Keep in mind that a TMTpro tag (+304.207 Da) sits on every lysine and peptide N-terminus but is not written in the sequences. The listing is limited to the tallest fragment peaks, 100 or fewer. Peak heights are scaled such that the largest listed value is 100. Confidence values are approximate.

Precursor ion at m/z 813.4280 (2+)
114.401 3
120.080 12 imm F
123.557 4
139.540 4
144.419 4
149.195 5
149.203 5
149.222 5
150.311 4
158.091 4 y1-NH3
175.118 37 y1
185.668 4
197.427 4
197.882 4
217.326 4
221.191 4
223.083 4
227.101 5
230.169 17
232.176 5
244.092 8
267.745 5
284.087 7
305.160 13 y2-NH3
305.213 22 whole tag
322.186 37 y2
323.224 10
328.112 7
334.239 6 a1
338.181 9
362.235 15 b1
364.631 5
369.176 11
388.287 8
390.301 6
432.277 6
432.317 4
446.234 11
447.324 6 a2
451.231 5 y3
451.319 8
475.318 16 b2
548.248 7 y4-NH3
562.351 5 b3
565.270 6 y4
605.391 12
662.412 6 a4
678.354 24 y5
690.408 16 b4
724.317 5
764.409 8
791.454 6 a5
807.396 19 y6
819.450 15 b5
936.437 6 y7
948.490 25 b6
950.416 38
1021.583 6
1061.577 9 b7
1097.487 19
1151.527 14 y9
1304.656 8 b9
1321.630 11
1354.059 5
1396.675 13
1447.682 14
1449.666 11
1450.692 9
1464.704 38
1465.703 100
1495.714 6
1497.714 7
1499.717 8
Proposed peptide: GLSQEQ[+0.9840]LNEFR
Match confidence: 99%
Calculated mass: 1624.8381 Da; Matched intensity: 40%; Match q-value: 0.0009; Protein: Alpha-actinin-3 (Actn3, O88990); Protein positions: 755-765; Taxon: Mus musculus; Residues the ladder does not order: none

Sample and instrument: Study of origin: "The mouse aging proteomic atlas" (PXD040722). Sample species: Mus musculus. Conditions of this sample: strain: C57BL/6J; genotype: wild type; mixed in run: ages 6, 15, 24 and 30 months. The digest was prepared with trypsin. Instrument of acquisition: Orbitrap Fusion Lumos.